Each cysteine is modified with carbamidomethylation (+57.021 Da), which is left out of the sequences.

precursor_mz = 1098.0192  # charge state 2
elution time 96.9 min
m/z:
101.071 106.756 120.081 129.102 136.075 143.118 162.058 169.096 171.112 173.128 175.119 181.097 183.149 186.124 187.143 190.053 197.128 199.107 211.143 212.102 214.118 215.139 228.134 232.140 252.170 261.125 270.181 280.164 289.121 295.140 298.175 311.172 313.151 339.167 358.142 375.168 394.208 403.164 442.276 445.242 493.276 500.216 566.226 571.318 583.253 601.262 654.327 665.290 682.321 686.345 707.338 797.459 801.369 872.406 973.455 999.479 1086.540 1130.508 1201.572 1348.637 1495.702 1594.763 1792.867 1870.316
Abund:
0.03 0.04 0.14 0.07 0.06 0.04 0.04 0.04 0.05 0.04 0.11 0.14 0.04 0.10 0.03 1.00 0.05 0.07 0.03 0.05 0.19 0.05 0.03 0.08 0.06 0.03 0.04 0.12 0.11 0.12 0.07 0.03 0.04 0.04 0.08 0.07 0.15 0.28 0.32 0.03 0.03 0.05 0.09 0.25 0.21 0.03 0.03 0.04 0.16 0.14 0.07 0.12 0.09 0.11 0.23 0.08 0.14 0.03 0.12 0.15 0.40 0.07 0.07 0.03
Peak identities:
y1	175.119
y2	232.140
y4	442.276
y5	571.318
y6	686.345
y7	801.369
y8	872.406
y9	973.455
y10	1086.540
y11	1201.572
y12	1348.637
y13	1495.702
y14	1594.763
y16	1792.867
b1	190.053
b2	289.121
b3	403.164
b4	500.216
b5	601.262
b3-CH4SO	339.167
b5-H2O	583.253
b6-H2O	682.321
a1	162.058
a2	261.125
a3	375.168
LG-CO internal	143.118
LG internal	171.112
PT-H2O internal	181.097
PL-CO internal	183.149
VN-CO internal	186.124
IT-CO internal	187.143
IT-H2O internal	197.128
PT internal	199.107
PL internal	211.143
NP internal	212.102
VN internal	214.118
IT internal	215.139
PTV-H2O internal	280.164
NPT-H2O internal	295.140
PTV internal	298.175
VNP internal	311.172
NPT internal	313.151
PTVF internal	445.242
PTVFFD internal	707.338
imm F	120.081
Suggested sequence: [+42.0106]-M[+15.9949]VNPTVFFDITADDEPLGR
Match probability: 0.99
Modifications: acetylation on the N-terminus and oxidation on M1 | Monoisotopic mass: 2194.0252 Da | Explained intensity: 84% | Cleavages seen: 17 of 18 | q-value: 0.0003 | Protein: Peptidyl-prolyl cis-trans isomerase A (Ppia, P17742) | Position in protein: 1-19 | Observed mass: 2194.024 Da | Order not shown by the fragments: P16-L17

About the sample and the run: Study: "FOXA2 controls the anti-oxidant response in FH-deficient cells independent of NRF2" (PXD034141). Sample: Mus musculus. Sample conditions: strain: Fh1-/- clone 1 cell line; material: cells; genotype: Fh1 knockout; time: 48 hours culture; extract: RIME immunoprecipitation, on-bead tryptic digest. The proteins had been digested by trypsin. Recorded with HCD fragmentation (instrument: Q Exactive HF).